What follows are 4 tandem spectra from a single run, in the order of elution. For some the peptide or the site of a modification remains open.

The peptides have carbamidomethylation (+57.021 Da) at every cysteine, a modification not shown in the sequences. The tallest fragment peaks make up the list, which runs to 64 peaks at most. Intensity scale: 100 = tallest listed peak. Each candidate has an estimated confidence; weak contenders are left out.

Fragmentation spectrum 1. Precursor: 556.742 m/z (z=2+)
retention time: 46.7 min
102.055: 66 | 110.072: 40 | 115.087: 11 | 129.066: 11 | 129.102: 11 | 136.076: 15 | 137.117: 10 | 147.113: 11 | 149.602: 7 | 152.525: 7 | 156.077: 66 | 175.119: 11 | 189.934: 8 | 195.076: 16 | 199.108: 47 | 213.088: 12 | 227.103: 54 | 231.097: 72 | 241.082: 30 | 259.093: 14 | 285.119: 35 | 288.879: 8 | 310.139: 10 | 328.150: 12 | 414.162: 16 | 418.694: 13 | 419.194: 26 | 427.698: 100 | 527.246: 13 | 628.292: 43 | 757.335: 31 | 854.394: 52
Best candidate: EEPETIEEH (0.99)
Matched peaks: a1 at 102.055 | Imm-H at 110.072 | y1 at 156.077 | int. EP-CO at 199.108 | int. EP at 227.103 | a2 at 231.097 | b2-H2O at 241.082 | b2 at 259.093 | y2 at 285.119 | a3 at 328.150 | y3 at 414.162 | y7-H2O++ at 418.694 | y7++ at 427.698 | y4 at 527.246 | y5 at 628.292 | y6 at 757.335 | y7 at 854.394

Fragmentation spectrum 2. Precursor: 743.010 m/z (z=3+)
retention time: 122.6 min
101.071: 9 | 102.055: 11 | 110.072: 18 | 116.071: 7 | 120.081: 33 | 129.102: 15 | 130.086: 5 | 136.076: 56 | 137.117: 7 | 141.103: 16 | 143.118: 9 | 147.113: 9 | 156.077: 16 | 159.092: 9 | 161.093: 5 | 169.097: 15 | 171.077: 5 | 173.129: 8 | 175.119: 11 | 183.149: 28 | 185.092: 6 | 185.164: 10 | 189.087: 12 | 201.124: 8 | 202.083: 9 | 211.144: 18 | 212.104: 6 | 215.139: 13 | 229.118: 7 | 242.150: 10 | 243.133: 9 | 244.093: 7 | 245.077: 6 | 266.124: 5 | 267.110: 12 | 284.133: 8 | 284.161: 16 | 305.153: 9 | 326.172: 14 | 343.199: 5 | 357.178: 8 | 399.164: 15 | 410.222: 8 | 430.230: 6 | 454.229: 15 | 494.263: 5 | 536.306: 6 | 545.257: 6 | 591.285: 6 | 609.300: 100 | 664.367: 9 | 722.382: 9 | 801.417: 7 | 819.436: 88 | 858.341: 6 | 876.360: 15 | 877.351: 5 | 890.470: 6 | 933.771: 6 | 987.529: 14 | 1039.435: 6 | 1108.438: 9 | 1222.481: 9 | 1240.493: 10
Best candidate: STLQDSDEYSNPAPLPLDQH (0.99)
Matched peaks: Imm-Q at 101.071 | Imm-E at 102.055 | Imm-H at 110.072 | Imm-Y at 136.076 | int. PA-CO at 141.103 | y1 at 156.077 | a2 at 161.093 | int. PA at 169.097 | b2-H2O at 171.077 | int. PL-CO at 183.149 | b2 at 189.087 | int. LD-CO at 201.124 | int. SN at 202.083 | int. PL at 211.144 | int. NP at 212.104 | int. TL at 215.139 | int. LD at 229.118 | int. LQ at 242.150 | int. QD at 244.093 | int. DE at 245.077 | y2-H2O at 266.124 | y2-NH3 at 267.110 | y2 at 284.133 | b3-H2O at 284.161 | y5++ at 305.153 | int. PLD at 326.172 | int. TLQ at 343.199 | int. LQD at 357.178 | y3 at 399.164 | y7++ at 410.222 | b4 at 430.230 | int. PLDQ at 454.229 | y9++ at 494.263 | int. PLPLD at 536.306 | b5 at 545.257 | y5-H2O at 591.285 | y5 at 609.300 | int. PLPLDQ at 664.367 | y6 at 722.382 | y7 at 819.436 | b8-H2O at 858.341 | b8 at 876.360 | y8 at 890.470 | y9 at 987.529 | b10-H2O at 1108.438 | b11-H2O at 1222.481 | b11 at 1240.493

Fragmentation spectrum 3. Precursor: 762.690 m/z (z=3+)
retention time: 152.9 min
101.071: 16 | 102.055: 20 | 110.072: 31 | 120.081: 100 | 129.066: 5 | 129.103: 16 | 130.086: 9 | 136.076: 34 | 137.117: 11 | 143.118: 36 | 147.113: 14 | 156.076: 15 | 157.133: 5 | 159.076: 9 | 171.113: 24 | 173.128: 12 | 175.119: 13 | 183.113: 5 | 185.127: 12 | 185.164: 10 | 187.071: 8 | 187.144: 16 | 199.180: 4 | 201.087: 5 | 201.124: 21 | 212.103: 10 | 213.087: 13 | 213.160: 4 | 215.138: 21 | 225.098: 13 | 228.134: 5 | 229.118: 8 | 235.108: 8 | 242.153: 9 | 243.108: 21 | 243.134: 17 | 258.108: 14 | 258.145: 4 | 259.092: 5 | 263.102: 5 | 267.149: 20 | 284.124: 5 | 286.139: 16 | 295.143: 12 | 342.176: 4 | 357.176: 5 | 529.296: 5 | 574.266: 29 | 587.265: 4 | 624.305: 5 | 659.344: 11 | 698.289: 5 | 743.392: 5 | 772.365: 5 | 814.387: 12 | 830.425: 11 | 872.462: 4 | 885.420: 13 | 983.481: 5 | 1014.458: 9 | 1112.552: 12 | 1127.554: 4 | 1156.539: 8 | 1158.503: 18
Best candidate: HSSVYPTQEELEAVQNMVSH selected as M+1 (0.90)
Matched peaks: Imm-Q at 101.071 | Imm-E at 102.055 | Imm-H at 110.072 | Imm-Y at 136.076 | y1 at 156.076 | b2 at 225.098 | y2 at 243.108 | y3 at 342.176 | b5 at 574.266 | y5 at 587.265 | y6-NH3 at 698.289 | b7 at 772.365 | y7 at 814.387 | y8 at 885.420 | y9 at 1014.458 | y10 at 1127.554 | b10 at 1158.503

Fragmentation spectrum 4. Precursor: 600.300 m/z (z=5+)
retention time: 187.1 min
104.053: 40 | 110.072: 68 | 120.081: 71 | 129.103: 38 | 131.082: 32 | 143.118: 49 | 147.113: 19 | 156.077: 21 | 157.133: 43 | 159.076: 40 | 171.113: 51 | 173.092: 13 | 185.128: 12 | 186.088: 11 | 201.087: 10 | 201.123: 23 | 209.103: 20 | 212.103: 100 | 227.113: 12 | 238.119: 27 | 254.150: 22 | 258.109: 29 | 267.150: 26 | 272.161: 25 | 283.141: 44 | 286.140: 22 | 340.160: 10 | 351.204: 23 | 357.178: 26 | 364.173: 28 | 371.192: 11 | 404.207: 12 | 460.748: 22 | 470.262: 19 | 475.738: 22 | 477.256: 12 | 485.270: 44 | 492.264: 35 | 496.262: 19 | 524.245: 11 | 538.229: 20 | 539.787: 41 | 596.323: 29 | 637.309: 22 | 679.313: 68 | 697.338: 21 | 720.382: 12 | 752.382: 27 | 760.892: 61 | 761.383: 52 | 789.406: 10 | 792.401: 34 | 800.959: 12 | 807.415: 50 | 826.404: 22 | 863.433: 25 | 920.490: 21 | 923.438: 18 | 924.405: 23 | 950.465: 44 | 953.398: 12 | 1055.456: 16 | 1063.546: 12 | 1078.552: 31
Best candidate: KVADALTNAVAHVDDMPN[+0.9840]ALSALSDLHAH (0.70); KVADALTNAVAHVDDMPNALSALSDLHAH selected as M+1 (0.15); something unlisted (0.15)
Deamidation and a 13C precursor both add about 1 Da.
Matched peaks for the leading candidate: Imm-M at 104.053 | Imm-H at 110.072 | y1 at 156.077 | y2-H2O at 209.103 | y2 at 227.113 | int. ALS-H2O at 254.150 | int. ADA at 258.109 | int. ALS at 272.161 | int. VAD at 286.140 | y6++ at 340.160 | int. VADA at 357.178 | y3 at 364.173 | int. ADAL at 371.192 | y9++ at 475.738 | y4 at 477.256 | b5 at 485.270 | b12++ at 596.323 | y6 at 679.313 | b15-NH3++ at 752.382 | b15++ at 760.892 | y7 at 792.401 | b16++ at 826.404 | y8 at 863.433 | b18-H2O++ at 923.438 | y9 at 950.465 | y10 at 1063.546

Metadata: The sample is from Homo sapiens. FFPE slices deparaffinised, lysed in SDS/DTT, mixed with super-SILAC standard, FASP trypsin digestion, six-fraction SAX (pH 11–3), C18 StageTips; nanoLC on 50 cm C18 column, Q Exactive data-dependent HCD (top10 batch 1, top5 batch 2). Sample details: material: formalin-fixed paraffin-embedded tumor tissue; clinical group: diffuse large B-cell lymphoma; mixed: patient tumor and super-SILAC cell line standard; extract: tryptic peptides, strong anion exchange fractionation. Fragmentation | HCD.